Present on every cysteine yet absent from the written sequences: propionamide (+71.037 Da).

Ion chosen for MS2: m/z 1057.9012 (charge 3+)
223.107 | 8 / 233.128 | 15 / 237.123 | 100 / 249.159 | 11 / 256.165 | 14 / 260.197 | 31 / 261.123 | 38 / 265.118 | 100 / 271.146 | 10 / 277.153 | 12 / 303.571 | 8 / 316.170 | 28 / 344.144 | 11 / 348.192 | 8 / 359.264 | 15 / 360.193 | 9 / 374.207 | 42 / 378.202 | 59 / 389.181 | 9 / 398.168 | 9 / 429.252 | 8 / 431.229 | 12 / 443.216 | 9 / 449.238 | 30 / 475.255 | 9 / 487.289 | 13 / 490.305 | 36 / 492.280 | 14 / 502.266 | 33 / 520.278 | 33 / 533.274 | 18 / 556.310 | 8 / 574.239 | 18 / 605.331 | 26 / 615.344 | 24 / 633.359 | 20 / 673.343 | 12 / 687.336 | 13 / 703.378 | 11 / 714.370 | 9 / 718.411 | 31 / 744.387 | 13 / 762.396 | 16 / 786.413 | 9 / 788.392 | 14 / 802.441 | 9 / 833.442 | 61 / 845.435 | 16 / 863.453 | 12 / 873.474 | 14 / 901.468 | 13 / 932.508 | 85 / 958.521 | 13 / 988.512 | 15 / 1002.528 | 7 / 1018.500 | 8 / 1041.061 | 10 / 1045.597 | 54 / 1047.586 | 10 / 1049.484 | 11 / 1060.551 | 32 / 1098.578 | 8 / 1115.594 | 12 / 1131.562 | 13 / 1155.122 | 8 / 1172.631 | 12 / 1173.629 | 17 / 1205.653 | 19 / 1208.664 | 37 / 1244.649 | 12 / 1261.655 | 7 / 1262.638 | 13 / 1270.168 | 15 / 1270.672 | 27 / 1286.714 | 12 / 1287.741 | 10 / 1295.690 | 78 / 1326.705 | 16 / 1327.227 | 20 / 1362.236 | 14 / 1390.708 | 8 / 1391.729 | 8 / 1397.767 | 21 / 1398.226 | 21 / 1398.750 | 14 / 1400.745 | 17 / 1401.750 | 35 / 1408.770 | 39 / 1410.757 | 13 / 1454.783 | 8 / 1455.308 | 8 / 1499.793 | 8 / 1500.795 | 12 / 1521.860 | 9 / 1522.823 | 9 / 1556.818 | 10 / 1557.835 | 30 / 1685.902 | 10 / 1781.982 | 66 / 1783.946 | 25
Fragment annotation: y_2 +LK 260.197; y_3 +V 359.264; y_4 +M 490.305; y_5 +D 605.331; y_6 +L 718.411; y_7 +D 833.442; y_8 +V 932.508; y_9 +L 1045.597; y_10 +Y 1208.664; y_11 +S 1295.690; y_12 +I 1408.770; y_13 +I 1521.860; y_15 +PY 1781.982; y_18++ +NGK 1041.061; y_19++ +D 1098.578; y_20++ +L 1155.122; y_21++ +T 1205.653; y_22++ +E 1270.168; y_23++ +L 1326.705; y_24++ +A 1362.236; y_25++ +A 1397.767; b_2 +TY 265.118; b_3 +L 378.202; b_4 +A 449.238; b_5 +A 520.278; b_6 +L 633.359; b_7 +E 762.396; b_8 +T 863.453; b_12 1262.638; b_13 +K 1390.708; b_14++ +P 744.387; y_12-NH3 1391.729; y_22-NH3++ 1261.655; b_3-H2O 360.193; b_4-H2O 431.229; b_5-H2O 502.266; b_6-H2O 615.344; b_8-H2O 845.435; b_9-H2O 958.521; b_16-H2O++ 873.474; b_25-H2O++ 1398.226; a_2 237.123; a_5 492.280; internal PY-CO 233.128; internal YL-CO 249.159; internal LAA 256.165; internal PY 261.123; internal YL 277.153; internal DLD 344.144; internal YLA 348.192; internal PYI 374.207; internal VDLD 443.216; internal PYII 487.289; y_22++ 13C 1270.672
Plausible peptides: {"TYLAALETLDNGKPYIISYLVDLDMVLK": "firm"}
Error: -0.2 ppm | Explained intensity: 70% | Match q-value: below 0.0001 | Protein: Aldehyde dehydrogenase, mitochondrial (ALDH2, P20000) | Organism: Bos taurus | Neutral mass: 3170.682 Da

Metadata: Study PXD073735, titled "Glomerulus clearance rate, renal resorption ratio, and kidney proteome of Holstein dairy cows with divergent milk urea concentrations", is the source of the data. Sample from Bos taurus. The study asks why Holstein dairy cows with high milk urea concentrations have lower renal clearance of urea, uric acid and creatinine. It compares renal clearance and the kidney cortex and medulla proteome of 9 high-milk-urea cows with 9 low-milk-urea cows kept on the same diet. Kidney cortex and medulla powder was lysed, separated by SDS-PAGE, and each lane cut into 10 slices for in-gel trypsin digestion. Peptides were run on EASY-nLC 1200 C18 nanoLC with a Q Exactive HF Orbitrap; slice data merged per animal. Proteins were subjected to digestion with trypsin. The mass spectrometer was Q Exactive HF.